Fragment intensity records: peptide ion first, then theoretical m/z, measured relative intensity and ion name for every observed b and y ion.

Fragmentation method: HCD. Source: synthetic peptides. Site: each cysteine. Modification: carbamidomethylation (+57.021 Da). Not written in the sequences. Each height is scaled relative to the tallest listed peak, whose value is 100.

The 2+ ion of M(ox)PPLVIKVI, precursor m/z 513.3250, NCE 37
132.102 57 y1
231.170 87 y2
245.095 42 b2
342.148 22 b3
359.265 89 y3
391.281 24 y7++
439.807 25 y8++
447.778 4 b8++
455.232 49 b4
472.349 30 y4
554.301 100 b5
571.418 22 y5
667.385 68 b6
684.502 12 y6
781.555 36 y7
795.480 5 b7
878.607 22 y8
894.548 4 b8

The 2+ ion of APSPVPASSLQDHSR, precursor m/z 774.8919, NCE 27
169.097 9 b2
256.129 7 b3
353.182 4 b4
399.210 11 y3
452.250 29 b5
549.270 57 y10++
598.805 1 y11++
620.340 1 b7
642.295 2 y5
647.331 37 y12++
690.847 17 y13++
739.373 13 y14++
755.379 1 y6
842.411 3 y7
929.444 8 y8
1000.481 4 y9
1097.533 100 y10
1150.574 4 b12
1196.602 4 y11
1293.655 11 y12
1380.687 13 y13

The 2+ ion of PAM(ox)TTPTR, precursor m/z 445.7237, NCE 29
169.097 77 b2
175.119 26 y1
276.167 1 y2
316.133 31 b3
361.679 6 y6++
373.219 45 y3
397.197 9 y7++
417.180 5 b4
474.267 33 y4
518.228 2 b5
575.315 100 y5
722.350 81 y6
793.387 87 y7

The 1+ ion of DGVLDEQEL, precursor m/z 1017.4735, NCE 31
132.102 16 y1
173.056 5 b2
272.124 100 b3
385.208 19 b4
389.203 10 y3
500.235 19 b5
629.278 17 b6
886.379 13 b8

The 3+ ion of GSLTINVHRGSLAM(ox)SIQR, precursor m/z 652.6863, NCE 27
145.061 4 b2
175.119 3 y1
258.145 6 b3
359.193 16 b4
472.277 3 b5
489.778 4 b9++
503.294 3 y4
518.288 2 b10++
561.804 6 b11++
567.806 11 y10++
586.320 1 b6
618.346 6 b12++
636.336 43 y11++
650.329 5 y5
653.865 10 b13++
685.388 2 b7
685.870 21 y12++
721.366 5 y6
727.383 1 b14++
742.891 100 y13++
799.433 75 y14++
822.447 2 b8
834.450 3 y7
849.957 94 y15++
891.470 1 b17++
906.499 16 y16++
978.504 4 y9